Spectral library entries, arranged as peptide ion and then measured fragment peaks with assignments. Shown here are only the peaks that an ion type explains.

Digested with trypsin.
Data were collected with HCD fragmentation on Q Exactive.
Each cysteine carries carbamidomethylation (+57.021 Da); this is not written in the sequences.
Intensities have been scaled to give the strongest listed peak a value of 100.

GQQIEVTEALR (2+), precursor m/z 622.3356
101.071 55 immonium Q
158.092 11 a2
169.060 43 b2-NH3
175.118 33 y1
186.087 84 b2
201.122 9 internal-VT
214.154 20 internal-QI-CO
242.149 8 internal-QI
297.119 33 b3-NH3
314.145 49 b3
359.238 22 y3
488.281 18 y4
520.789 24 y9-H2O^2
589.328 54 y5
688.397 49 y6
817.439 100 y7
930.522 65 y8
1041.553 12 y9-NH3
1058.578 24 y9
Confidence in the match: very strong, 99%